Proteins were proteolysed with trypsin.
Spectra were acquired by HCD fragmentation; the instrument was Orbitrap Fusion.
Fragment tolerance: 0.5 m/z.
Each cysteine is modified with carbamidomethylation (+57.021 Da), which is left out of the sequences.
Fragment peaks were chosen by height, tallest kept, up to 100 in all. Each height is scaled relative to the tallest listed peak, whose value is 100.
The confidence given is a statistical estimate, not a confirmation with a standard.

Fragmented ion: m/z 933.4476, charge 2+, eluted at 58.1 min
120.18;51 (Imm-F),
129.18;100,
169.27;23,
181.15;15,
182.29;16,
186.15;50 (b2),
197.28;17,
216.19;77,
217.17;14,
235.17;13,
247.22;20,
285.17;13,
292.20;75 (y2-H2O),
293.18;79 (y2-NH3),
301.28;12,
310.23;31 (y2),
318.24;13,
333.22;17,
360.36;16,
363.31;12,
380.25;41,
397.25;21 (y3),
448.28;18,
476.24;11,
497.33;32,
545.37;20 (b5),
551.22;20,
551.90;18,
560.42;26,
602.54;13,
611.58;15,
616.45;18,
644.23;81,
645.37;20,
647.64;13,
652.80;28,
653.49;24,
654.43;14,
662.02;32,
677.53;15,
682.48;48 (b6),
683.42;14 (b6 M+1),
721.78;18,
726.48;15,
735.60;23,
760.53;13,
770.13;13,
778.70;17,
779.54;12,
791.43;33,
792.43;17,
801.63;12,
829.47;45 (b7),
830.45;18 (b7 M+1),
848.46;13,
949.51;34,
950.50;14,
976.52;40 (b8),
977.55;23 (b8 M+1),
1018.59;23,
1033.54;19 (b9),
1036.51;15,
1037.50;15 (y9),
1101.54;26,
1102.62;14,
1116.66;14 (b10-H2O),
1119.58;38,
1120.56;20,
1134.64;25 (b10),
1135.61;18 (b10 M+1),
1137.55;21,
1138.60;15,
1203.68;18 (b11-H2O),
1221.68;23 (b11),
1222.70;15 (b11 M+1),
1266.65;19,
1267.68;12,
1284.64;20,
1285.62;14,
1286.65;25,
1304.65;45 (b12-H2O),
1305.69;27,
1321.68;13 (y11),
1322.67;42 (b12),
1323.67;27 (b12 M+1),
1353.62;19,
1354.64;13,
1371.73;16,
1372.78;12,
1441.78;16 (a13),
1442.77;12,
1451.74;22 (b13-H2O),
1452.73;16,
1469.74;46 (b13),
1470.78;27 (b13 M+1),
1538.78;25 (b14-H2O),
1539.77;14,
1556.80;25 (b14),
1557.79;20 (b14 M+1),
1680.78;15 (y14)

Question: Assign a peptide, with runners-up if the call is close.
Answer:
#1 GKPVYHFFGTSTFSQY | almost certain